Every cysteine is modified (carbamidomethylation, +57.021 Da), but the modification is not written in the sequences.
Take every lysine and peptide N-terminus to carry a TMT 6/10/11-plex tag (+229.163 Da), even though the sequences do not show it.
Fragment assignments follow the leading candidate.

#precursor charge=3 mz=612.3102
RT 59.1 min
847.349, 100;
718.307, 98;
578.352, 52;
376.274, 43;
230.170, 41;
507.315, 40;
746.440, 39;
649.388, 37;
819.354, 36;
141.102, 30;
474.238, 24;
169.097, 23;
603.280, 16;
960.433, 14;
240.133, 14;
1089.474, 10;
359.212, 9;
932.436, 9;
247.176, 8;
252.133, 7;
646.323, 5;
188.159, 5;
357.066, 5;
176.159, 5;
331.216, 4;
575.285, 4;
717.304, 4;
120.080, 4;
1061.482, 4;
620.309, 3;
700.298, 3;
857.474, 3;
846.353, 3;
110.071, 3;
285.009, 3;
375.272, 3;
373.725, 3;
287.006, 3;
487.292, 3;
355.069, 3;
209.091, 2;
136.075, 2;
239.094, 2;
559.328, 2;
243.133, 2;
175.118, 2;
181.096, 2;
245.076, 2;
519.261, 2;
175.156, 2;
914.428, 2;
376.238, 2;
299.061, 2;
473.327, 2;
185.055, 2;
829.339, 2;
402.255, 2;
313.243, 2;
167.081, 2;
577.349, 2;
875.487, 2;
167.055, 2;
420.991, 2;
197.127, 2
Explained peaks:
  141.102 int(PA-CO)
  169.097 int(PA)
  230.170 cleaved tag
  240.133 int(PAA)
  243.133 int(EI)
  245.076 int(DE)
  331.216 a1
  359.212 b1
  373.725 y5 2+
  376.274 y1
  474.238 b2
  507.315 y2
  575.285 a3
  578.352 y3
  603.280 b3
  649.388 y4
  700.298 b4-H2O
  718.307 b4
  746.440 y5
  819.354 a5
  829.339 b5-H2O
  847.349 b5
  857.474 y6-H2O
  875.487 y6
  932.436 a6
  960.433 b6
  1061.482 a7
  1089.474 b7
Candidates: {"EDEDEIEPAAMK": "firm, 99%"}
Monoisotopic mass: 1833.9072 Da | Mass error: +0.9 ppm | Matched intensity: 86% | From protein: Nucleolin (NCL, P19338) | Protein positions: 165-176 | Species: Homo sapiens | Observed mass: 1833.909 Da

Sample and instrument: The biological material was derived from Homo sapiens. Sample details: strain: KKU-213; material: biliary tract cancer cells; extract: IMAC phosphopeptide enrichment. Digestion: trypsin. Measured on Q Exactive.